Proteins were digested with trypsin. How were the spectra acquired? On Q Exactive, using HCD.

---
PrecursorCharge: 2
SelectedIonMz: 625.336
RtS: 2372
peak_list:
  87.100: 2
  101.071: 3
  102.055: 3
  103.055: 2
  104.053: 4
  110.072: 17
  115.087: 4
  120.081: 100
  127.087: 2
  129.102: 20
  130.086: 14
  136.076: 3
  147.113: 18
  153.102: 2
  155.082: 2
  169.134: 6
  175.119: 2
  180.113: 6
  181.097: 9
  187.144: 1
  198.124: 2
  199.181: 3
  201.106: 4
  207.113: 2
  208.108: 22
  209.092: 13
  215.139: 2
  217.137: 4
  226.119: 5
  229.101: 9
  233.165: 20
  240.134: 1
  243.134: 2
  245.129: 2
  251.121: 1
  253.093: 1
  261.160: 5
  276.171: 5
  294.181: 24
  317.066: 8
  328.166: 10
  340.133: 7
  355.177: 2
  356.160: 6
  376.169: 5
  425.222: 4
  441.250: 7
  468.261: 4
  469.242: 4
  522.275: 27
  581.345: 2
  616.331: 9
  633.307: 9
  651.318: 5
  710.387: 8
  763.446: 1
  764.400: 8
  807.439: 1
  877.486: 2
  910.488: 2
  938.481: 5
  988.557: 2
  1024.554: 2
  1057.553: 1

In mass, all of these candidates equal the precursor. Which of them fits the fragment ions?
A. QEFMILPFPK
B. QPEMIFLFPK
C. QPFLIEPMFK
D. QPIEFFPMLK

Option C. The number of matched b and y ions is 1 for A, 3 for B, 9 for C and 3 for D.

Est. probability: 99%
Peak annotations: a1 (101.071) | immonium E (102.055) | immonium M (104.053) | immonium F (120.081) | y1-H2O (129.102) | y1-NH3 (130.086) | y1 (147.113) | a2 (198.124) | int PM-CO (201.106) | b2-H2O (208.108) | b2-NH3 (209.092) | int IE-CO (215.139) | b2 (226.119) | int PM (229.101) | int FL-CO (233.165) | int IE (243.134) | int PF (245.129) | int FL (261.160) | y2-H2O (276.171) | y2 (294.181) | b3-H2O (355.177) | b3-NH3 (356.160) | int PMF (376.169) | y3 (425.222) | b4-H2O (468.261) | b4-NH3 (469.242) | y4 (522.275) | b5-H2O (581.345) | parent-H2O++ (616.331) | y5-H2O (633.307) | y5 (651.318) | b6-H2O (710.387) | y6 (764.400) | b7-H2O (807.439) | y7 (877.486) | b8-H2O (938.481) | y8 (1024.554)